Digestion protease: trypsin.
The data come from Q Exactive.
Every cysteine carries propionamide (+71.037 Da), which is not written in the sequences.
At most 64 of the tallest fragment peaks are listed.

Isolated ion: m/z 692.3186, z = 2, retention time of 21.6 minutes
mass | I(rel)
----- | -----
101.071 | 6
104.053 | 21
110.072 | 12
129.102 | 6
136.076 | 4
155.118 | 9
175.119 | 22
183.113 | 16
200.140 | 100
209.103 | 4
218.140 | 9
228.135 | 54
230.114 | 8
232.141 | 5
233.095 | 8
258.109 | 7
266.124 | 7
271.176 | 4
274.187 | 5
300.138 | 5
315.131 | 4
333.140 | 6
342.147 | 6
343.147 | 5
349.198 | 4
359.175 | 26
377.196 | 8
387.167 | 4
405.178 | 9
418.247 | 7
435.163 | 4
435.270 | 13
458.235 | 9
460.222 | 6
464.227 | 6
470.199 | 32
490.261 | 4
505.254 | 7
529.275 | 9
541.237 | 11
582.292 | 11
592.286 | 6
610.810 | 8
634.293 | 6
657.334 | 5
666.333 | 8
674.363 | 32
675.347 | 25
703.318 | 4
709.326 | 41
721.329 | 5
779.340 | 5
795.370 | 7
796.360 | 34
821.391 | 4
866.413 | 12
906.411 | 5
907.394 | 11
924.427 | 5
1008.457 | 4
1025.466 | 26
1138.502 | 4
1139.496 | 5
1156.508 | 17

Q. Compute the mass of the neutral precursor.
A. 1382.623 Da, from (m/z − 1.00728) × 2.

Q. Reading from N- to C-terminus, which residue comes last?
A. G = glycine.

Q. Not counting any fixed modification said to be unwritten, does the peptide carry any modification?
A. Nope.

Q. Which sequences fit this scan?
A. NLMTQSPAAHQEG (99%)

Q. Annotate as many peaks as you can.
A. 101.071 imm(Q); 104.053 imm(M); 110.072 imm(H); 200.140 a2; 209.103 int(AH); 228.135 b2; 230.114 int(TQ); 233.095 int(MT); 258.109 int(QE); 266.124 int(HQ); 315.131 y3-H2O; 333.140 y3; 342.147 b3-NH3; 359.175 b3; 377.196 int(PAAH); 460.222 b4; 470.199 y4; 505.254 int(PAAHQ); 541.237 y5; 634.293 int(PAAHQE); 709.326 y7; 796.360 y8; 906.411 y9-H2O; 907.394 y9-NH3; 1025.466 y10; 1138.502 y11-H2O; 1139.496 y11-H2O isotope; 1156.508 y11
Likely interfering peptide: YGPSLAEHAPEGR, 2+, precursor 692.34. Ions: 175.119 y1; 232.141 y2; 405.178 b4; 458.235 y4; 529.275 y5; 666.333 y6; 795.370 y7; 866.413 y8